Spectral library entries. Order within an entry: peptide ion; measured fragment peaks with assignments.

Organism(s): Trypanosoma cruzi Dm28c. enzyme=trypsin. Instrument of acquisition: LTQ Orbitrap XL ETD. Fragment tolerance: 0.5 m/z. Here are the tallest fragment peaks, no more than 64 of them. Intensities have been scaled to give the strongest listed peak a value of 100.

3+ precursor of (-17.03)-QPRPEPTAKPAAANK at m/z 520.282
571.35; 100 = y6
607.08; 59
591.39; 46 = b5
860.52; 41 = b8
484.74; 38 = y10++
581.24; 35
465.82; 33
707.27; 31 = b14++
572.41; 25 = y6 isotope
366.17; 21
680.50; 21
663.52; 21
475.30; 20
441.35; 19
443.49; 18
861.53; 17 = b8 isotope
367.23; 17
476.37; 17
698.58; 17
708.08; 16
400.04; 16
286.27; 16
492.23; 15
342.10; 15
282.15; 15
485.38; 15
370.80; 15
607.98; 14
340.98; 14
403.43; 14 = y4
491.28; 14
486.20; 14
442.64; 13
474.28; 13 = y5
386.18; 13
457.13; 13
421.01; 13
281.14; 13
413.37; 12
582.30; 12
412.27; 12
434.11; 11
426.35; 11
479.61; 11
466.49; 11
416.13; 11
422.10; 10
460.30; 10
779.51; 10
433.15; 10
789.60; 10 = b7
488.42; 10
427.42; 10
715.89; 10
444.42; 10
535.22; 10
477.52; 9
490.33; 9
467.67; 9
470.38; 9
311.21; 9
369.30; 9
365.23; 9 = b3
554.39; 8
Conf.: 99%

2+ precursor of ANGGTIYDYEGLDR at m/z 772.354
1030.49; 100 = y8
867.49; 54 = y7
1031.55; 44 = y8 isotope
618.23; 33
479.32; 26
1143.67; 20 = y9
901.59; 19
745.65; 17
830.58; 17
589.54; 17
888.83; 16
642.45; 16
868.46; 16 = y7 isotope
728.29; 16
460.31; 15 = y4
497.30; 14 = b6-NH3
696.62; 14
720.17; 14
366.19; 14
695.34; 13
659.46; 13 = b7-H2O
619.29; 11
727.17; 11
686.30; 11
624.50; 10
1002.60; 10
496.36; 10 = b6-H2O
740.64; 10
743.19; 10
831.55; 10
588.77; 9
607.44; 9
666.54; 9
671.26; 9
1066.33; 9
653.24; 8
515.37; 8
633.50; 8
902.65; 8
637.41; 8
746.58; 8
737.24; 7
451.38; 7
710.57; 7
719.38; 7
636.05; 7
709.43; 7
516.40; 7
870.53; 7
652.22; 7
738.21; 7
1244.68; 6 = y10
384.29; 6 = b5-NH3
625.47; 6
1144.64; 6 = y9 isotope
736.21; 6
670.28; 6
549.13; 6
311.16; 6
521.21; 6
620.42; 6
725.20; 6
290.31; 6 = y2
573.32; 6
Conf.: 99%